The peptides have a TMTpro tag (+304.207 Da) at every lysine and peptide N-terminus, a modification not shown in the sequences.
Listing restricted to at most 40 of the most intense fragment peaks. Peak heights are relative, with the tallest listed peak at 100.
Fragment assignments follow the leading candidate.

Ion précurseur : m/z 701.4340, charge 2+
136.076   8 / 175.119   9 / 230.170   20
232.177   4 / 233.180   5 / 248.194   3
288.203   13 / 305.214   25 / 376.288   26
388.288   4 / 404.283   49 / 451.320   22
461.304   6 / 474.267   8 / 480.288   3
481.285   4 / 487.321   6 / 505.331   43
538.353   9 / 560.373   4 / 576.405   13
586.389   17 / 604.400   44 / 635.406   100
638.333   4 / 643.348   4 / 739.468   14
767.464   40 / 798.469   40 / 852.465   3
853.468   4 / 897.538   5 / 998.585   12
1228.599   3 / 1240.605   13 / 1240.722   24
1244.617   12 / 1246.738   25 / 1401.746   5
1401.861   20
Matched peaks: y1 +K 451.320, y2 +S 538.353, y3 +P 635.406, y4 +Y 798.469, y5 +V 897.538, y6 +T 998.585, b1 +V 404.283, b2 +T 505.331, b3 +V 604.400, b4 +Y 767.464, b2-18 487.321, b3-18 586.389, a1 376.288, a3 576.405, a4 739.468, prec 1401.861, imm. Y 136.076, whole tag 305.214
Assignment: VTVYPSK (0.99)
Modifications: only the fixed ones
Theoretical neutral mass: 1400.8524 Da
Mass error: +0.7 ppm
Intensity explained: 73%
Cleavages seen: 6 of 6
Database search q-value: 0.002
Neutral mass: 1400.853 Da

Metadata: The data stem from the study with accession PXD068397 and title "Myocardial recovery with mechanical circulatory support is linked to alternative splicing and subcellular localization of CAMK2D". The sample is from Homo sapiens. Cleavage enzyme: trypsin. Mass spectrometer used: Q Exactive HF-X. Multiply charged fragments may be listed at their singly charged m/z, since the data were charge-deconvoluted.